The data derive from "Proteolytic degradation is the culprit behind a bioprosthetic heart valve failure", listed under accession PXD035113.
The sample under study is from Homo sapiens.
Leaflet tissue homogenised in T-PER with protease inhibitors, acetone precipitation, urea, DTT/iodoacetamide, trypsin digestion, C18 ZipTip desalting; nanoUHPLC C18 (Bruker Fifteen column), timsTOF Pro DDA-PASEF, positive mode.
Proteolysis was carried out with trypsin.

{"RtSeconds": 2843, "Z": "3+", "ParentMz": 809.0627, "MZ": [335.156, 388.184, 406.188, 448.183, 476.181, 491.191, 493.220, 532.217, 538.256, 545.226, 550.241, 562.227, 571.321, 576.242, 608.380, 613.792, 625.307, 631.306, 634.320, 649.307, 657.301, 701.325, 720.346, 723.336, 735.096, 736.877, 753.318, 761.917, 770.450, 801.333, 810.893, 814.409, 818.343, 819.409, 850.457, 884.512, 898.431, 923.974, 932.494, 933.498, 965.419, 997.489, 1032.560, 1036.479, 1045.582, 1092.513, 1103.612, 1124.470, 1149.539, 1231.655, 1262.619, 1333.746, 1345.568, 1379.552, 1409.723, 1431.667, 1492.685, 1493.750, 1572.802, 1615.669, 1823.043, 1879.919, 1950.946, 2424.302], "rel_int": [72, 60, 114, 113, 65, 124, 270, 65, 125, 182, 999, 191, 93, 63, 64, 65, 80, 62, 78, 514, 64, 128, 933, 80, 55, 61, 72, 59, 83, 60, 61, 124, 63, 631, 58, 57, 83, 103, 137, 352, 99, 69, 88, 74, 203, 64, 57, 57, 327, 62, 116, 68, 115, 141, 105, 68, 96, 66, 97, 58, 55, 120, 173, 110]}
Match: [Carbamyl]-ANFDAQQFAGTWLLVAVGSAC[Carbamidomethyl]R
Conf.: highly likely
PTMs: carbamylation on the N-terminus and carbamidomethylation on C21; Molecular formula: C107H161N31O32S; Monoisotopic mass: 2424.1645 Da; Precursor mass error: +0.7 ppm; Backbone bonds with an ion: 14 of 21; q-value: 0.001; Source protein: Complement component C8 gamma chain (C8G, P07360); Protein's organism: Homo sapiens; Measured neutral mass: 2424.166 Da
Identified fragments: 335.156: y2, 406.188: y3, 448.183: internal-NFDA, 491.191: b4, 493.220: y4, 550.241: y5, 562.227: b5, 631.306: y6-H2O, 649.307: y6, 720.346: y7, 818.343: b7, 819.409: y8, 923.974: y17-NH3(2+), 932.494: y9, 965.419: b8, 1045.582: y10, 1231.655: y11